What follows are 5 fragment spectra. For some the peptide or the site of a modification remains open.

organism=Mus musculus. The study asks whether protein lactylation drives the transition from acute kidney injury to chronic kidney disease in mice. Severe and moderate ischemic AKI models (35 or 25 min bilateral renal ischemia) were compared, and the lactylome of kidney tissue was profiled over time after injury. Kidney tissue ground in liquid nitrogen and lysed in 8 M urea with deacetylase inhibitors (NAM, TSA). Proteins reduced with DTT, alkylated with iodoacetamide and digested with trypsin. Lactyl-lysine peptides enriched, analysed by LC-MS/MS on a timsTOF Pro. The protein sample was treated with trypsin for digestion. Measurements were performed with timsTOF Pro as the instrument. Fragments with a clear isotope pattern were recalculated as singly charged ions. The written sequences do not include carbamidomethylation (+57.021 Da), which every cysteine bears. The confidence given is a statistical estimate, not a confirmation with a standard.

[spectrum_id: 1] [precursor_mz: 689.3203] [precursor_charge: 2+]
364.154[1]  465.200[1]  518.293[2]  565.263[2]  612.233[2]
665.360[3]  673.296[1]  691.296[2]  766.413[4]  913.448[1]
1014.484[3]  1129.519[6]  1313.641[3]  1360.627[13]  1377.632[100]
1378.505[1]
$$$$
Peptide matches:
1. FTDTM[Oxidation]TFK[hydroxyisobutyryl]ER | 85%
2. another sequence or form | 15%
Molecular formula: C60H92N14O21S
Intensity explained: 86%
Bonds covered: 6 of 9
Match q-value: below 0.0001
From protein: UDP-glucuronosyltransferase 1A7 (Ugt1a7, Q6ZQM8)
Protein's organism: Mus musculus
Residues whose order the peaks leave open: F1-T2, K8-R10
Peak labels: 364.154 b3, 465.200 b4, 518.293 y3, 565.263 y8^2+, 612.233 b5, 665.360 y4, 766.413 y5, 913.448 y6, 1014.484 y7, 1129.519 y8, 1377.632 prec

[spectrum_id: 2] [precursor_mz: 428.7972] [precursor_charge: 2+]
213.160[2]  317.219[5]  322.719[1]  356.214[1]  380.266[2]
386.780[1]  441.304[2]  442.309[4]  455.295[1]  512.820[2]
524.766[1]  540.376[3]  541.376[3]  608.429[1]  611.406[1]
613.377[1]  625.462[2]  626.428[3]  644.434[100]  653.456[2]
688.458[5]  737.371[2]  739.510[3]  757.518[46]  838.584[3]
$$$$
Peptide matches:
1. VLK[hydroxyisobutyryl]LLGK | 85%
2. another sequence or form | 15%
Molecular formula: C41H77N9O10
Intensity explained: 83%
Bonds covered: 4 of 6
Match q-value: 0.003
Residues whose order the peaks leave open: K3-L4, G6-K7
Peak labels: 213.160 b2, 317.219 y3, 322.719 y5^2+, 441.304 int LK[hydroxyisobutyryl]L, 540.376 b4, 625.462 a5, 644.434 y5, 653.456 b5, 757.518 y6

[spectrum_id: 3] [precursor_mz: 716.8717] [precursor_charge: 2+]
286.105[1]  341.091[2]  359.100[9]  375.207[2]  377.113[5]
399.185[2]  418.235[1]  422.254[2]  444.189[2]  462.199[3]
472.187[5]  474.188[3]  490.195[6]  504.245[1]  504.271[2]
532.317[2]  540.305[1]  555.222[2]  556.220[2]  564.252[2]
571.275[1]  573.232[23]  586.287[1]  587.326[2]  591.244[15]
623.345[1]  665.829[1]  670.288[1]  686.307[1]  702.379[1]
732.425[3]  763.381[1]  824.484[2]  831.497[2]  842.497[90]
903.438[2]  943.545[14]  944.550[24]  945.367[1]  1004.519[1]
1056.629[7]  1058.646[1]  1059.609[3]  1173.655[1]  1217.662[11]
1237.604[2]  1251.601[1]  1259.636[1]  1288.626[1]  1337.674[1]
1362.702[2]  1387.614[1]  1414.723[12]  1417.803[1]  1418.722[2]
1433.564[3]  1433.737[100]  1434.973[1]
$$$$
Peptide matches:
1. ESCLTPK[hydroxyisobutyryl]LDGVK | 35%
2. another sequence or form | 65%
Peak labels: 359.100 b3-H2O, 377.113 b3, 462.199 a4, 472.187 b4-H2O, 490.195 b4, 540.305 int PK[hydroxyisobutyryl]LD, 573.232 b5-H2O, 591.244 b5, 670.288 b6-H2O, 824.484 y7-H2O, 842.497 y7, 943.545 y8, 1056.629 y9

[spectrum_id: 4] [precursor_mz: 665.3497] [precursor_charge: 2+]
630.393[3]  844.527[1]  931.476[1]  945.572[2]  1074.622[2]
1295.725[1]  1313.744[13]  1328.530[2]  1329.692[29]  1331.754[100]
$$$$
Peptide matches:
1. TPK[Lactyl]GPSSVEDIK | 30%
2. TPKGPSSVEDIK[Lactyl] | 5%
3. another sequence or form | 65%
Peak labels, taking the likeliest candidate: 931.476 y9, 1329.692 prec

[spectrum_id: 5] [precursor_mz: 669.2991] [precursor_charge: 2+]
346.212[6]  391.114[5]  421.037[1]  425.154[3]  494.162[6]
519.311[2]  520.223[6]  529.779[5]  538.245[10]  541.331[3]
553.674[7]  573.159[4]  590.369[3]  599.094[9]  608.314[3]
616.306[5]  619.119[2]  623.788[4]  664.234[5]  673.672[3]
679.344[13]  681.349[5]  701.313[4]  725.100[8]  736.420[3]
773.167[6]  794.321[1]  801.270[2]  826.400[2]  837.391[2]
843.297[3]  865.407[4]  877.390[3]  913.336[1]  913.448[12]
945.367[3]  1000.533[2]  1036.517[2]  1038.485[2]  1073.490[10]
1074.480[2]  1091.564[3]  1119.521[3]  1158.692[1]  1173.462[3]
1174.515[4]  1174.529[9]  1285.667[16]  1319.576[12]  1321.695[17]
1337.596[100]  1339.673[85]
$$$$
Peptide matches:
1. YTCSFCGK[hydroxyisobutyryl]TK | 35%
2. another sequence or form | 65%
Peak labels: 425.154 b3, 494.162 b4-H2O, 519.311 y4, 679.344 y5, 801.270 b6-H2O, 826.400 y6, 913.448 y7, 1073.490 y8, 1173.462 b9-H2O, 1174.529 y9, 1337.596 prec